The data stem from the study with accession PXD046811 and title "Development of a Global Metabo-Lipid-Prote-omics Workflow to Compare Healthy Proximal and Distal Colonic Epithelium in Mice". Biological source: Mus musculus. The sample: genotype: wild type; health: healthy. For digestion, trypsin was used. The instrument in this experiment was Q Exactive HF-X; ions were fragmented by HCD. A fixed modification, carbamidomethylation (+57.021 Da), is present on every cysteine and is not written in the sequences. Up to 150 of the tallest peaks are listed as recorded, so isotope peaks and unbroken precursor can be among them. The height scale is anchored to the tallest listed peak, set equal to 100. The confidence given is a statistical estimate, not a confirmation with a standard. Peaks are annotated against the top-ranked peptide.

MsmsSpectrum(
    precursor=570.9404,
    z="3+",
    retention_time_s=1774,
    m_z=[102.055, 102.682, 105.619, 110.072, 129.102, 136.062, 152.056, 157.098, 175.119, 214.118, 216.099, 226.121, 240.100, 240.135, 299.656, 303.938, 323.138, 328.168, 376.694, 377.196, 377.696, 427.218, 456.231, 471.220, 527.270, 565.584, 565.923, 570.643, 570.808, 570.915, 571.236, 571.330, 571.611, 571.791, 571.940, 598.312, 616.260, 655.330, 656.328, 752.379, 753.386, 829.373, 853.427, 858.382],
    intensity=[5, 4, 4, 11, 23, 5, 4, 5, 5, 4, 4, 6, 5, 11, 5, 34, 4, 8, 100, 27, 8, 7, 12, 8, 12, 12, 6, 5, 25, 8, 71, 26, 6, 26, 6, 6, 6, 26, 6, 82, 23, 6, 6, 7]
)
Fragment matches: 175.119 is y1 +R, 456.231 is y4 +GHS, 527.270 is y5 +A, 598.312 is y6 +A, 299.656 is y6^2, 655.330 is y7 +G, 328.168 is y7^2, 752.379 is y8 +P, 376.694 is y8^2, 853.427 is y9 +T, 427.218 is y9^2, 616.260 is b5, 858.382 is b7 +EL, 240.135 is b2-18, 471.220 is b8-18^2, 102.055 is a1, 226.121 is int. PGA, 110.072 is imm. H, 377.196 is y8^2 isotope, 377.696 is y8^2 2nd isotope, 656.328 is y7 isotope, 753.386 is y8 isotope
Best match: EKDQDELTPGAAGHSR (prob. 99%)
Chemical formula: C69H111N23O28; Theoretical neutral mass: 1709.7969 Da; Explained intensity: 57%; Cleavages seen: 8 of 15; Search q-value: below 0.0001; Protein: Scaffold attachment factor B2 (Safb2, Q80YR5); Observed mass: 1709.799 Da